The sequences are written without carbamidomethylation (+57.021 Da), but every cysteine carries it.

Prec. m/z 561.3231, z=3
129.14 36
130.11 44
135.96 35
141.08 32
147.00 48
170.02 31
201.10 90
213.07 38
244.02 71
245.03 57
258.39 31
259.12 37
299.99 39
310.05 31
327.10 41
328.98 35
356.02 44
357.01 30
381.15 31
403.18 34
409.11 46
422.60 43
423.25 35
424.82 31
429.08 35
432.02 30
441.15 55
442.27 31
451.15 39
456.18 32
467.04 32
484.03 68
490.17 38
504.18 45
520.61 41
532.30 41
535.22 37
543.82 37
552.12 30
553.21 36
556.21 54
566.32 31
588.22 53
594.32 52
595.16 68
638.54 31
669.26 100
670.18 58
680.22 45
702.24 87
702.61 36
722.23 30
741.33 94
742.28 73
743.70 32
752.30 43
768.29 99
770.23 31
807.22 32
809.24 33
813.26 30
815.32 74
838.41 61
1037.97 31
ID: NTKPDIVVLDIVMPK
Conf.: 99%
Modifications: none
Precursor mass error: -0.6 ppm
Matched intensity: 23%
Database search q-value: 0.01
Source protein: Response regulator receiver protein (Tery_3248, Q10ZG2)
Position in protein: 43-57
Organism: Trichodesmium erythraeum
Order not fixed by the main ion series: N1-P4, D10-M13
Assigned peaks: 147.00 [y1] | 244.02 [y2] | 441.15 [b4] | 456.18 [y4-H2O] | 556.21 [b5] | 669.26 [b6] | 670.18 [b6 isotope] | 702.24 [y6] | 768.29 [b7 or b14++] | 815.32 [y7]

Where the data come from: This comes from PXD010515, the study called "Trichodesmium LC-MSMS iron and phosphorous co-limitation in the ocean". The biological material was derived from Trichodesmium erythraeum IMS101. Experimental condition: strain: IMS101. Protein digestion was performed with trypsin. Spectrometer: Orbitrap Fusion. Expect fragment mass errors of up to 0.5 m/z.